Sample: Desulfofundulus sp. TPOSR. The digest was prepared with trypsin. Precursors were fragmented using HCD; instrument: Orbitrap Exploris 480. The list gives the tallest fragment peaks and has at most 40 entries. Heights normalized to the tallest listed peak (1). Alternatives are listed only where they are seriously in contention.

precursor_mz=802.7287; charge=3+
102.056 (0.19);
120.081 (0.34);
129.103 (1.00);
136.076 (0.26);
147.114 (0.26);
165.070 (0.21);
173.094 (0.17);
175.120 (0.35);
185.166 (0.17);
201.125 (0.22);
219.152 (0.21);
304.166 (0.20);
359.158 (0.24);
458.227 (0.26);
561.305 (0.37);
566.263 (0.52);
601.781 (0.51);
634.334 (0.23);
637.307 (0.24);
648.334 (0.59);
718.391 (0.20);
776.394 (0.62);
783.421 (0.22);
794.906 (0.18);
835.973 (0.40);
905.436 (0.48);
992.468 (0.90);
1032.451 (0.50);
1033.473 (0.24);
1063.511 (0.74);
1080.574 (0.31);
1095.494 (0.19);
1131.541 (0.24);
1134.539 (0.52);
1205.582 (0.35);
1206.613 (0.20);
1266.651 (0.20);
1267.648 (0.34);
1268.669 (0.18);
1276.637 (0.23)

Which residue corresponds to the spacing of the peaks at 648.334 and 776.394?
The gap is 128.060, which matches glutamine (Q), residue mass 128.059.

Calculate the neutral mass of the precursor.
Take the m/z, subtract 1.00728, multiply what remains by 3, and you get 2405.164 Da.

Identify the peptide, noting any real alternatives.
ATGEVSAASQEVAAAASEQSGTVER
Match confidence: probable

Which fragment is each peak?
102.056 = Imm-E; 173.094 = b2; 175.120 = y1; 201.125 = TV internal; 304.166 = y2; 359.158 = b4; 458.227 = b5; 561.305 = y5; 648.334 = y6; 776.394 = y7; 905.436 = y8; 992.468 = y9; 1063.511 = y10; 1134.539 = y11; 1205.582 = y12; 1276.637 = y13

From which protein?
Methyl-accepting chemotaxis protein (SAMN02745219_00141, A0A1M6AH07, Desulfofundulus thermosubterraneus), residues 578 to 602.